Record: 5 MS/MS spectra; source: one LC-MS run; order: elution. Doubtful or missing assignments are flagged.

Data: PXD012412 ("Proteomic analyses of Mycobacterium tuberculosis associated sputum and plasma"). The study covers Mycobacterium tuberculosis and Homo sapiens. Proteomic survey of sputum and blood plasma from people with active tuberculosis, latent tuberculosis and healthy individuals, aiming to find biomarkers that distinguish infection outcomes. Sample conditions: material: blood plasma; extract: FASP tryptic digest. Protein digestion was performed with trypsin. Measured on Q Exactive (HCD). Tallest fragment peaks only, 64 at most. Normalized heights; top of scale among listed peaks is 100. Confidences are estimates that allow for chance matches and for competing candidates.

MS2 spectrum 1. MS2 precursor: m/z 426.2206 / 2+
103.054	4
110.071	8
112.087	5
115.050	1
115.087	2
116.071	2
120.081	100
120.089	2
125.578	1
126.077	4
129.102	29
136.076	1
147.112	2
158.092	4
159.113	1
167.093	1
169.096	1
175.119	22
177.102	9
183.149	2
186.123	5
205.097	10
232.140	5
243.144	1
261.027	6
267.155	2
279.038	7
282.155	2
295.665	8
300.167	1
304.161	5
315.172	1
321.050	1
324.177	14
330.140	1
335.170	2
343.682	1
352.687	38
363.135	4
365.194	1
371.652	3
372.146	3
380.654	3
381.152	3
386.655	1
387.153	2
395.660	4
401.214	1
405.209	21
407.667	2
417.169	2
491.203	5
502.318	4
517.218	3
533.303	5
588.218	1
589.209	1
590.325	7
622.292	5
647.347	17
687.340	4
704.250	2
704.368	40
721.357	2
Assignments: y1 175.119; y2 304.161; y3 405.209; y4 533.303; y4²⁺ 267.155; y5 590.325; y5²⁺ 295.665; y6 647.347; y6²⁺ 324.177; y7 704.368; y7²⁺ 352.687; b2 205.097; y1-NH3 158.092; y6-H2O²⁺ 315.172; y7-NH3 687.340; y7-H2O²⁺ 343.682; a2 177.102; internal-GG 115.050; internal-GK 186.123; internal-GGK 243.144; internal-GGGK 300.167; imm R-NH3 112.087; imm F 120.081
Top candidate: FGGGKTER (prob. 0.99)

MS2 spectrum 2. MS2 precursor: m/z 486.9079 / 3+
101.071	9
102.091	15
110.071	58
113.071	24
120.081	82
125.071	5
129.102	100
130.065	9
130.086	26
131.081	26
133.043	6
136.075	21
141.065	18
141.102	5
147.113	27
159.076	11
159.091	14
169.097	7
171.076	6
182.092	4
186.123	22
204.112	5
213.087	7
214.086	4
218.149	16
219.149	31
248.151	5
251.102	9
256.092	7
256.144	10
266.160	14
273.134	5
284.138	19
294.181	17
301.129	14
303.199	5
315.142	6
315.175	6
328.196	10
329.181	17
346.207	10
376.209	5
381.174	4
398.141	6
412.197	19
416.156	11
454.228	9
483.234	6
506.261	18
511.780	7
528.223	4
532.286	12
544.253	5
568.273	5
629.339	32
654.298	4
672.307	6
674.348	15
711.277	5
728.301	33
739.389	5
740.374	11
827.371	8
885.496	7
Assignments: y1 147.113; y2 218.149; y3 346.207; y4 532.286; y5 629.339; y5²⁺ 315.175; y7 885.496; y8²⁺ 511.780; b2 159.076; y1-H2O 129.102; y1-NH3 130.086; y3-H2O 328.196; y3-NH3 329.181; y6-NH3 740.374; b2-H2O 141.065; b3-H2O 256.092; a2 131.081; internal-QPW 412.197; internal-DYH 416.156; internal-PWQA 483.234; internal-DYHK 544.253; imm Q 101.071; imm H 110.071; imm Y 136.075; imm W 159.091
Top candidate: GTDYHKQPWQAK (prob. 0.99)

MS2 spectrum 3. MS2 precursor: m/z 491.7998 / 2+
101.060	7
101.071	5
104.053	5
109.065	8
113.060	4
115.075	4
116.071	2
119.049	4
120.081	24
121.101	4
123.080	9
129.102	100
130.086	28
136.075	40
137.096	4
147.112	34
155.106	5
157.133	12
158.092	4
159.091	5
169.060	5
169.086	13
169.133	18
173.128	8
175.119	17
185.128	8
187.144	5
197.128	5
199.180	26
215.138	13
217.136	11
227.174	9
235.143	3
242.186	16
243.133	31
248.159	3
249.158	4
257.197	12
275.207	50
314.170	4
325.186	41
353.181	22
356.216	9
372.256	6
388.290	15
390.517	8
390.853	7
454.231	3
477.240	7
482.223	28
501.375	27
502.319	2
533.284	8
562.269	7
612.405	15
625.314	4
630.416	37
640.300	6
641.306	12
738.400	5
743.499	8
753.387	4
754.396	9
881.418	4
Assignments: y1 147.112; y2 275.207; y3 388.290; y4 501.375; y5 630.416; y6 743.499; y6²⁺ 372.256; b2 169.060; b4 353.181; b5 482.223; y1-H2O 129.102; y1-NH3 130.086; y2-H2O 257.197; y5-H2O 612.405; a4 325.186; a5 454.231; internal-ALE 314.170; internal-LEL 356.216; imm Q 101.071
Top candidate: (-17.03)-QGALELIKK (prob. 0.99)

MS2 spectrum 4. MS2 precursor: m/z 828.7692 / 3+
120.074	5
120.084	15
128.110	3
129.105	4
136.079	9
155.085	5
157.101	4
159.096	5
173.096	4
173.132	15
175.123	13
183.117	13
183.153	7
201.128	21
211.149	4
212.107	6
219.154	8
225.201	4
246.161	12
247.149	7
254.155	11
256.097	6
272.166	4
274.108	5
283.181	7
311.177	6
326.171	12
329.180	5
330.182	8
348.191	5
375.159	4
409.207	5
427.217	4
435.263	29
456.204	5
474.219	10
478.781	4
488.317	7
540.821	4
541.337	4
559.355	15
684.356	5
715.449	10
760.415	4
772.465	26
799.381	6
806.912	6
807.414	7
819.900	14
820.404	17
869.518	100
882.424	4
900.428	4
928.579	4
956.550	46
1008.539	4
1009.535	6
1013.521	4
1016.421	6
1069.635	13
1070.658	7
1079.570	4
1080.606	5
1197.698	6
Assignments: -
Top candidate: not identified
Some peaks fit a peptide that may have been co-isolated: VTASDPLDTLGSEGALSPGGVASLLR, charge 3, m/z 828.44; its peaks: b5 474.219; y4 488.317; y5 559.355; b7 684.356; y7 715.449; y8 772.465; b8 799.381; y9 869.518; b9 900.428; y10 956.550; b10 1013.521; y11 1069.635; y13 1197.698

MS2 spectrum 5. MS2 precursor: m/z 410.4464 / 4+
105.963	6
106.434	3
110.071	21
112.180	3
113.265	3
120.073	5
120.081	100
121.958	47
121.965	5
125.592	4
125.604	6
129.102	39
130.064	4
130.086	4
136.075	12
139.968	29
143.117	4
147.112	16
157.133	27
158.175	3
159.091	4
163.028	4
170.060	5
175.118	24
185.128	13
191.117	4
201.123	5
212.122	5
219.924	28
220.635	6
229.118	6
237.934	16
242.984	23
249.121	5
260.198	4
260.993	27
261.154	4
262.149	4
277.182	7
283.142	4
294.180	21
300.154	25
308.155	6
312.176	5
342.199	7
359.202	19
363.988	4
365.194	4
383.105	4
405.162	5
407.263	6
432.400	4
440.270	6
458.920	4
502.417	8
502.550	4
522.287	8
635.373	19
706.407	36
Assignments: -
Top candidate: no confident match